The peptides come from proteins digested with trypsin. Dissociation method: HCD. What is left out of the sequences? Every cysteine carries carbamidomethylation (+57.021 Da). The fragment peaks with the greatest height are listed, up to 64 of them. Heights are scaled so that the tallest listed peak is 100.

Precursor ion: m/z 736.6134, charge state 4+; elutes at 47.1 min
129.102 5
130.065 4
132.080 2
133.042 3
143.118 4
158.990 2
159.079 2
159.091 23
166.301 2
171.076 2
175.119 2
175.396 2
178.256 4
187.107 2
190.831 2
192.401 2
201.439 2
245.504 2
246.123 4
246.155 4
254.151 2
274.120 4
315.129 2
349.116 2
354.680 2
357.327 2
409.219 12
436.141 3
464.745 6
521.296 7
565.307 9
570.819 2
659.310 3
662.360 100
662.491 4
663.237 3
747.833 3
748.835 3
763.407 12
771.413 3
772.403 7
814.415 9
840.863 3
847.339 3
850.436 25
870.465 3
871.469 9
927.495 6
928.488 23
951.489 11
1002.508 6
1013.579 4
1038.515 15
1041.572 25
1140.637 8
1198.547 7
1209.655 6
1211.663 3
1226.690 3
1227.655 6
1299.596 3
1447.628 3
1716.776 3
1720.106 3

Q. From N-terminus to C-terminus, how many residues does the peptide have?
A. A total of 28 residues.

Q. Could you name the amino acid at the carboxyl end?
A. Residue: arginine (R).

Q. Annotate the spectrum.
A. {"133.04": "imm(C(cam))", "159.09": "imm(W)", "175.12": "y1", "187.11": "internal VS", "246.12": "internal SW-CO", "246.16": "y2", "254.15": "internal PGV", "274.12": "internal SW", "349.12": "internal STC", "409.22": "y3", "464.75": "b9^2+", "521.30": "b10^2+", "565.31": "y5", "570.82": "b11^2+", "659.31": "b6", "662.36": "y6", "763.41": "y7", "772.40": "b7", "814.42": "b16-NH3^2+", "850.44": "y8", "871.47": "b8", "928.49": "b9", "951.49": "y9", "1013.58": "a10", "1038.52": "y10", "1041.57": "b10", "1140.64": "b11", "1198.55": "y11", "1209.66": "b12-H2O", "1227.66": "b12", "1299.60": "y12", "1716.78": "y16"}

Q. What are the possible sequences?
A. KN[Deamidated]GAWTLVGIVSWGSSTCSTSTPGVYAR
ID confidence: 90%

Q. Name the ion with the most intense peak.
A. m/z 662.360: y6, the last 6 residues (PGVYAR), charge 1+.

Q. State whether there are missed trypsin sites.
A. Yes, 1: after K1.

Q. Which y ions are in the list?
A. y1, y2, y3, y5, y6, y7, y8, y9, y10, y11, y12 and y16.

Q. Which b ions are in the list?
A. b6, b7, b8, b9, b10, b11 and b12.